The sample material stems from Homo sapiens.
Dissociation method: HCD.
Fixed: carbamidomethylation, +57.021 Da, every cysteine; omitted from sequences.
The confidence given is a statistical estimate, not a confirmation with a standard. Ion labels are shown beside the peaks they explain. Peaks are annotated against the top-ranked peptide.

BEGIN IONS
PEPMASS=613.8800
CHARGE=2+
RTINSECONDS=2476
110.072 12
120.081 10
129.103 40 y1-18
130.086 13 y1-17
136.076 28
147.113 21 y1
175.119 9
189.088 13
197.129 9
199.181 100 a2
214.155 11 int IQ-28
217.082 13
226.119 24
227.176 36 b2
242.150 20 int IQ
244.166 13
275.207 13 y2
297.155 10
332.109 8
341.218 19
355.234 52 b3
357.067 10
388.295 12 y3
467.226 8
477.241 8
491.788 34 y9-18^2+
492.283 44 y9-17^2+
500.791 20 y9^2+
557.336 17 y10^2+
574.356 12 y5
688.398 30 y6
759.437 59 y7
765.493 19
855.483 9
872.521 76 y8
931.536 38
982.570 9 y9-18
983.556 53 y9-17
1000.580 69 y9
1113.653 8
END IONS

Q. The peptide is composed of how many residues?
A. 11 residues in total.

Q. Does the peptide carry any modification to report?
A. No, none to report.

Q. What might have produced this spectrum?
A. IIQLANGELKK (confidence 99%)

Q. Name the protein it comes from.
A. Ataxin-1 (ATXN1, P54253), residues 579 to 589.

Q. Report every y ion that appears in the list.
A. y1, y2, y3, y5, y6, y7, y8, y9 and y10.

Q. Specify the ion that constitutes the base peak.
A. The peak at m/z 199.181 comes from a2, that is, the first 2 residues (II), charge 1+, minus CO.

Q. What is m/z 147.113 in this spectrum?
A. The ion at m/z 147.113 is y1, corresponding to the last residue (K), charge 1+.